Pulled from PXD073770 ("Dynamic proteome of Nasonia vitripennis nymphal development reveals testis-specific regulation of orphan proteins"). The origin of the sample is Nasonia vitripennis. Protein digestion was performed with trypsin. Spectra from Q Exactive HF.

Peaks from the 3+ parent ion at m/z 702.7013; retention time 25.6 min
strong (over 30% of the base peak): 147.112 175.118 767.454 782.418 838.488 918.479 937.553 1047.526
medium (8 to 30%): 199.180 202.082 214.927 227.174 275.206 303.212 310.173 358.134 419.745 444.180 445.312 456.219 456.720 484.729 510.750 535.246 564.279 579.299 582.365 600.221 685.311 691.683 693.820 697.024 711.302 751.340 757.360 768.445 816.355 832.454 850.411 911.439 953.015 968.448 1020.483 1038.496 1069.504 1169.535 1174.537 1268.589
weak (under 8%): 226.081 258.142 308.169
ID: NSNQVHAVSTMVAGQHGIKK (99%)
Mods: none; Elemental formula: C88H148N30O28S; Calculated monoisotopic mass: 2105.0800 Da; Intensity explained: 54%; Bonds covered: 13 of 19; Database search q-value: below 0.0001; Precursor neutral mass: 2105.082 Da; Stretches of unproven order: N1-S2, N3-Q4, H6-A7, S9-T10, G14-Q15, G17-I18
Peak labels: 147.112 y1; 202.082 b2; 258.142 internal-AVS; 275.206 y2; 308.169 internal-VHA; 419.745 y8^2+; 444.180 b4; 445.312 y4; 510.750 b10-H2O^2+; 582.365 y5; 697.024 parent-NH3^3+; 751.340 b7; 767.454 y7; 782.418 y15^2+; 838.488 y8; 850.411 b8; 937.553 y9; 953.015 y18^2+; 1020.483 b10-H2O; 1038.496 b10; 1169.535 b11; 1268.589 b12